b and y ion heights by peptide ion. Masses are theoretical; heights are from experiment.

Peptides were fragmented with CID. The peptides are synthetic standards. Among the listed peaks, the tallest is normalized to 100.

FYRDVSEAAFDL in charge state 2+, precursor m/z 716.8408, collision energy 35
651.293 100 b11^2
1039.484 47 b9
593.780 28 b10^2
1186.553 23 b10
968.447 20 b8
520.246 18 b9^2
897.410 18 b7
681.336 14 b5
394.197 11 y3
247.129 8 y2
484.727 8 b8^2
536.271 7 y5
582.267 7 b4
768.367 6 b6
465.234 5 y4
467.240 5 b3
752.346 5 y7
665.314 3 y6
643.307 2 y11^2
966.441 2 y9
1122.543 2 y10
1301.580 2 b11
851.415 1 y8

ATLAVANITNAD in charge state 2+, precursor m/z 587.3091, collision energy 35
456.282 100 b5
718.337 100 y7
647.299 49 y6
420.173 47 y4
754.446 45 b8
527.319 42 b6
533.257 40 y5
641.362 21 b7
969.536 18 b10
357.213 15 b4
817.405 15 y8
855.493 13 b9
1040.573 10 b11
319.125 8 y3
888.442 8 y9
205.082 6 y2
286.176 4 b3

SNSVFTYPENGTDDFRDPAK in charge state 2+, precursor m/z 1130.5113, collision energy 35
1461.661 100 y13
1945.820 36 b17
733.399 32 y6
848.426 22 y7
936.924 19 y16^2
1121.522 17 y10
1624.724 15 y14
1235.565 12 y11
863.389 10 y15^2
1029.974 10 y18^2
731.334 8 y13^2
1725.771 8 y15
986.458 6 y17^2
1086.995 6 y19^2
1872.840 6 y16
799.362 5 b7
1412.596 5 b13
1527.623 5 b14
963.453 4 y8
1057.458 4 b19^2
812.866 3 y14^2
1021.940 3 b18^2
1064.501 3 y9
1364.608 3 y12
1830.793 3 b16
430.230 2 y4
535.251 2 b5
586.331 2 y5
618.286 2 y11^2
1025.457 2 b9
315.203 1 y3
636.299 1 b6
973.414 1 b17^2

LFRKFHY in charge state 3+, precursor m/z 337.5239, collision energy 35
449.240 100 y6^2
415.245 51 b6^2
375.706 9 y5^2
182.081 8 y1
319.140 4 y2
233.608 3 y3^2

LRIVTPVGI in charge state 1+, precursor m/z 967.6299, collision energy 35
854.546 100 y8
836.535 19 b8
385.245 9 y4
583.393 5 b5
779.514 5 b7
482.345 3 b4
486.292 3 y5
680.445 1 b6

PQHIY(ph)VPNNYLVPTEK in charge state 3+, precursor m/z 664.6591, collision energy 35
653.784 100 b10^2
587.809 89 y10^2
686.408 52 y6
818.360 50 b6
759.861 46 b12^2
710.326 39 b11^2
573.324 38 y5
474.256 36 y4
572.253 28 b9^2
849.472 12 y7
637.343 8 y11^2
515.231 7 b8^2
409.683 6 b6^2
482.261 4 y8^2
963.515 4 y8
1029.455 4 b8
360.149 3 b5^2
458.210 3 b7^2
476.262 3 b4
719.291 3 b5
808.387 3 b13^2
858.911 3 b14^2
923.432 3 b15^2
425.239 2 y7^2
815.400 2 y13^2
915.412 2 b7
1143.498 2 b9
1174.610 2 y10
758.858 1 y12^2
883.929 1 y14^2
1077.557 1 y9

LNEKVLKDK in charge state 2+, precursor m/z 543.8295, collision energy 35
487.287 100 y8^2
503.319 75 y4
584.340 73 b5
940.546 69 b8
602.387 65 y5
859.525 64 y7
730.482 60 y6
697.424 58 b6
262.140 51 y2
470.777 45 b8^2
357.177 44 b3
228.134 38 b2
485.272 38 b4
825.519 38 b7
390.235 29 y3
430.266 24 y7^2
973.568 7 y8
413.263 5 b7^2
243.140 4 b4^2
301.697 2 y5^2
365.745 2 y6^2

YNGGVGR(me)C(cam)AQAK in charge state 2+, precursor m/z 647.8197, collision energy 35
509.267 100 y10^2
1077.489 84 b10
1148.527 82 b11
566.288 74 y11^2
804.414 73 y7
1017.526 38 y10
949.431 36 b9
574.767 30 b11^2
218.150 21 y2
480.756 21 y9^2
577.276 20 y5
278.114 14 b2
539.248 14 b10^2
718.363 14 b7
878.394 13 b8
1131.569 13 y11
417.246 12 y4
903.483 10 y8
960.504 10 y9
359.685 7 b7^2
452.245 7 y8^2
346.208 6 y3
491.225 5 b5
747.393 5 y6
374.200 3 y6^2
392.156 3 b4
335.135 2 b3
475.219 2 b9^2

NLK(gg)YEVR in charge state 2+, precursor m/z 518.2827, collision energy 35
566.293 100 y4
461.261 98 y6^2
808.431 74 y5
470.272 58 b3
404.719 31 y5^2
274.187 27 y2
403.230 17 y3
762.378 14 b5
431.227 13 b6^2
228.134 11 b2
861.446 8 b6
633.336 7 b4
175.119 6 y1
921.515 1 y6

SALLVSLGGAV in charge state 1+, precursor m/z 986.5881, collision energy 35
869.509 100 b10
798.472 19 b9
741.451 11 b8
503.282 10 y6
684.429 10 b7
715.435 7 y8
484.313 5 b5
571.345 5 b6
828.519 4 y9
385.245 3 b4
602.351 3 y7
899.556 2 y10
416.250 1 y5

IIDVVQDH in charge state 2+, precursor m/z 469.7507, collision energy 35
712.326 100 y6
227.175 28 b2
498.231 21 y4
441.271 11 b4
342.202 10 b3
597.299 10 y5
399.162 8 y3
413.209 8 y7^2
540.339 5 b5
825.410 5 y7
249.619 2 y4^2
271.104 2 y2

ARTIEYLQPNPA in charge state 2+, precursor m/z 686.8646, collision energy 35
975.526 100 b8
398.203 49 y4
1186.621 34 b10
847.467 33 b7
526.262 22 y5
593.814 10 b10^2
571.320 8 b5
642.341 6 b11^2
734.383 6 b6
802.409 6 y7
639.346 4 y6
442.277 3 b4
301.151 2 y3
931.452 1 y8